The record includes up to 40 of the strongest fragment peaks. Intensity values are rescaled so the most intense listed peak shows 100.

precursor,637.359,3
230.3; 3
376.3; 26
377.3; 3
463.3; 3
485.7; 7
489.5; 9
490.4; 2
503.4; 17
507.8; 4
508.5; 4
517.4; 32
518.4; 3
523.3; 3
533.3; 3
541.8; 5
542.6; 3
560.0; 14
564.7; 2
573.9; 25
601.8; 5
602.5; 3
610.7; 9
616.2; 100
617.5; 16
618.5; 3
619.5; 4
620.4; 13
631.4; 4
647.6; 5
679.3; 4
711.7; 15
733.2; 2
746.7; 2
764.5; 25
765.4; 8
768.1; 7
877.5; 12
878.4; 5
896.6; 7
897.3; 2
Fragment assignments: 376.3 = y(1), 377.3 = y(1) 13C, 489.5 = y(2), 490.4 = y(2) 13C, 507.8 = y(6)(2+), 517.4 = b(6)(2+), 573.9 = b(7)(2+), 617.5 = y(3), 618.5 = y(3) 13C, 647.6 = b(8)(2+), 711.7 = b(9)(2+) or y(9)-NH3(2+), 764.5 = y(4), 765.4 = y(4) 13C, 768.1 = b(10)(2+), 877.5 = y(5), 878.4 = y(5) 13C, 896.6 = b(5)
Ranked matches: {"[TMT6plex]-LENM[Oxidation]YHLFQLK[TMT6plex]": "99%"}
Mods: a TMT 6/10/11-plex tag on the N-terminus, oxidation on M4 and a TMT 6/10/11-plex tag on K11
Formula: C83[13C]8H142N18[15N]2O22S
Cleavages seen: 6 of 10
Order taken from the database: L1-Y5

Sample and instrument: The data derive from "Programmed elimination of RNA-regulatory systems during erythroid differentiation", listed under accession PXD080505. Species listed for the study: Homo sapiens and Mus musculus. Conditions of this sample: material: sorted blood reticulocytes; method: TMT multiplexed, SPS-MS3 with FAIMS; fraction: BPRP fraction 03. Enzyme used for proteolysis: trypsin. Spectra were acquired by CID fragmentation. Fragments were measured at unit resolution, so match them within 0.5 m/z.